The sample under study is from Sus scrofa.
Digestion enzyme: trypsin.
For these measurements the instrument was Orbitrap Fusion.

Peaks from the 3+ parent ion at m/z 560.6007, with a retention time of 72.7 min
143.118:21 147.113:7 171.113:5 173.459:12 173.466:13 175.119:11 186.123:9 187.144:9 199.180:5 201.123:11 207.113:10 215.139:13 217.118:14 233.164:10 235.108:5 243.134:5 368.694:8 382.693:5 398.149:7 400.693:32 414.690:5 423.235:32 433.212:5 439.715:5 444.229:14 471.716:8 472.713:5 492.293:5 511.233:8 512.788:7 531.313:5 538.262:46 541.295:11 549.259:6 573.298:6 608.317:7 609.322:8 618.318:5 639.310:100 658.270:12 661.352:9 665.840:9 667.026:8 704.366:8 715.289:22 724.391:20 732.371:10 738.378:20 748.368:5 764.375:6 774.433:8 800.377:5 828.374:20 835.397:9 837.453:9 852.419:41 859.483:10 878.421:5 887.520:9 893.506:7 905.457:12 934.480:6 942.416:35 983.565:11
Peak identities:
  175.119 y1 +R
  423.235 y3 +FT
  538.262 y4 +D
  639.310 y5 +T
  738.378 y6 +V
  852.419 y7 +N
  398.149 b3 +VC[Carboxymethyl]H
  511.233 b4 +L
  658.270 b5 +M[Oxidation]
  715.289 b6 +G
  828.374 b7 +I
  414.690 b7++
  942.416 b8 +N
  471.716 b8++
  835.397 y7-NH3
  764.375 b7-CH4SO
  878.421 b8-CH4SO
  800.377 a7
  143.118 GI-CO internal
  171.113 GI internal
  201.123 VT internal
Candidate peptides:
- VC[Carboxymethyl]HLM[Oxidation]GINVTDFTR, high, 99%
Formula: C71H114N20O23S2
Monoisotopic mass: 1678.7807 Da
Mass error: -0.3 ppm
Matched intensity: 53%
Bonds covered: 10 of 13
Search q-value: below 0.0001
Order taken from the database: V1-H3, F12-T13